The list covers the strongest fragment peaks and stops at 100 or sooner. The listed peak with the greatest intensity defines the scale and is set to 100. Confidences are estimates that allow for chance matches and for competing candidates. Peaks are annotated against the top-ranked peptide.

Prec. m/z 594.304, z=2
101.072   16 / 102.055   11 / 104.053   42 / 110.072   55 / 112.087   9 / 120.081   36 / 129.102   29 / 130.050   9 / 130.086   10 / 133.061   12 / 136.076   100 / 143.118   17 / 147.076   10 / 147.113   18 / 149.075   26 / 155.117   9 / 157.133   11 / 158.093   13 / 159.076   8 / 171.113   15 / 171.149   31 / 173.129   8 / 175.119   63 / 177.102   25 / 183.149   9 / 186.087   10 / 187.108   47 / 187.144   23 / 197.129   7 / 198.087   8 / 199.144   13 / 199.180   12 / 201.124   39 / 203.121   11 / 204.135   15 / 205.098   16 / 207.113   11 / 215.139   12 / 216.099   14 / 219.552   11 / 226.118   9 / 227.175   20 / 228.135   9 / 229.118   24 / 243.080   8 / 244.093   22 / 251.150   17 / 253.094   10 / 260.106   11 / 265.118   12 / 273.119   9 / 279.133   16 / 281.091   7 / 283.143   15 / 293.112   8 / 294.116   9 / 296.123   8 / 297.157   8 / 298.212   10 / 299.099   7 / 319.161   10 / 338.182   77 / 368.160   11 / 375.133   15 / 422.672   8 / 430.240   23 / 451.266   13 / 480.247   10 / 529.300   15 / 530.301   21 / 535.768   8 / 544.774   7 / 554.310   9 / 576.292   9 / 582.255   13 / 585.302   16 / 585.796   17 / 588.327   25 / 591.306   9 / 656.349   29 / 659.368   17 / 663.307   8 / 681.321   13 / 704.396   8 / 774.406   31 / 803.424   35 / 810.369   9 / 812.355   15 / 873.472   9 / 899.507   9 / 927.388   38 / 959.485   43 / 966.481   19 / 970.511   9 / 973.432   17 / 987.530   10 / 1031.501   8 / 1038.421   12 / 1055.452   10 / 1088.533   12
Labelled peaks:
mz,ion
101.072,immonium Q
102.055,immonium E
110.072,immonium H
112.087,immonium R-NH3
136.076,immonium Y
158.093,y1-NH3
175.119,y1
201.124,a2
229.118,b2
338.182,y2
451.266,y3
480.247,y7 2+
535.768,y8-H2O 2+
544.774,y8 2+
585.302,prec-H2O 2+
585.796,prec-NH3 2+
588.327,y4
774.406,y5
959.485,y7
1088.533,y8
Best hit: VEGQWHIYR
Confidence in the match: very strong, 99%
Other possibilities: none
Explained intensity: 33% | Measured neutral mass: 1186.593 Da | Residues whose order the peaks leave open: G3-Q4

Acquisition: Digestion enzyme: trypsin. Mass spectrometer: Q Exactive.